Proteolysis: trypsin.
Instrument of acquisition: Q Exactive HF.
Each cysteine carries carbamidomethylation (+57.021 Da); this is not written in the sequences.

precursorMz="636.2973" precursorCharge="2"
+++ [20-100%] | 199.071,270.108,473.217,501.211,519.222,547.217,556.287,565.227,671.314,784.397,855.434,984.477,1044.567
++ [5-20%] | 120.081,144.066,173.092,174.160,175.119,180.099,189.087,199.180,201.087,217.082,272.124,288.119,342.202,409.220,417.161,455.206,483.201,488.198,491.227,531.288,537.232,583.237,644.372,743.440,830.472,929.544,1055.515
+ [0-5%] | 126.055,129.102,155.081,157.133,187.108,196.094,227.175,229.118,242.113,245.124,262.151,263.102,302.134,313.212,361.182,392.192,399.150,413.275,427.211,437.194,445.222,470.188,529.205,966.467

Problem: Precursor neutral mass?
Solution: Applying (m/z − 1.00728) × 2 yields 1270.580 Da.

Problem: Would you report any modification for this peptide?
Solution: Modifications to report: none.

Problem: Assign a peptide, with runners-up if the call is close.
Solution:
- DTAEAIDFFSR - 99%

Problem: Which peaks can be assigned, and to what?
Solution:
immonium F: 120.08
internal-TA-H2O: 155.08
internal-TA: 173.09
y1: 175.12
a2: 189.09
b2-H2O: 199.07
internal-AE: 201.09
b2: 217.08
internal-ID: 229.12
y2-NH3: 245.12
y2: 262.15
internal-DF: 263.10
b3-H2O: 270.11
internal-AEA: 272.12
b3: 288.12
internal-TAE: 302.13
y3-NH3: 392.19
b4-H2O: 399.15
y3: 409.22
b4: 417.16
b5-H2O: 470.19
b5: 488.20
y4: 556.29
y5: 671.31
y6: 784.40
y7: 855.43
y8-H2O: 966.47
y8: 984.48
y9: 1055.52

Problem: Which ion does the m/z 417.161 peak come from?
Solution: Identity of m/z 417.161: b4 - the first 4 residues (DTAE), charge 1+.

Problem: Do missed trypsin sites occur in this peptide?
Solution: It has none.

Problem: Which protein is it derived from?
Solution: Alcohol dehydrogenase 1 (ADH1, P43067), residues 303 to 313 (other genes whose proteins hold it: 1).